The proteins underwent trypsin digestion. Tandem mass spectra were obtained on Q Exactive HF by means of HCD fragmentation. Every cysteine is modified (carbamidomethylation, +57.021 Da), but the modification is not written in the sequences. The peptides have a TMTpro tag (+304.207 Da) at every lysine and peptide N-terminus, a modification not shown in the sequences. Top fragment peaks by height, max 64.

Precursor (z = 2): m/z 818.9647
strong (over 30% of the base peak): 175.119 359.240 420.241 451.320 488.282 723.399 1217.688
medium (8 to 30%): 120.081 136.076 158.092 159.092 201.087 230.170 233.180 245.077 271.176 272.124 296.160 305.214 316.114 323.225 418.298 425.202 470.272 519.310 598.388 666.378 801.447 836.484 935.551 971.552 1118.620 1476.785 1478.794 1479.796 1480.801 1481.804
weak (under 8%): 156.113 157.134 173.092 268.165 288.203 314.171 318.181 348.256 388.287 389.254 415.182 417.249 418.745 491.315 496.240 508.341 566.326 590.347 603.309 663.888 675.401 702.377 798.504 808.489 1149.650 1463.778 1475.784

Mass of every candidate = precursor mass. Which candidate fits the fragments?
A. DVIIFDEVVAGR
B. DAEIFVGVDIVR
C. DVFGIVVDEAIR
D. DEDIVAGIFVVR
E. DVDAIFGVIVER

The answer is C. In terms of matched b and y ions, the counts are 5 for A, 3 for B, 17 for C, 3 for D and 5 for E.

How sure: secure
Fragment assignments: {"y4+": 488.282, "y1+": 175.119, "b1+": 420.241, "y11+": 1217.688, "b4+": 723.399, "y3+": 359.240, "b5+": 836.484, "internal EA": 201.087, "intact tag": 305.214, "F immonium": 120.081, "b2+": 519.310, "internal DEA": 316.114, "y1-NH3+": 158.092, "b6+": 935.551, "y10+": 1118.620, "y2-NH3+": 271.176, "y9+": 971.552, "b3+": 666.378, "internal DE": 245.077, "y4-H2O+": 470.272, "y7+": 801.447, "y5+": 603.309, "a2+": 491.315, "a5+": 808.489, "internal VFGI": 417.249, "y2+": 288.203, "internal VVD": 314.171, "internal VDEA": 415.182, "y6+": 702.377, "b8+": 1149.650, "internal FGI": 318.181, "internal EA-CO": 173.092}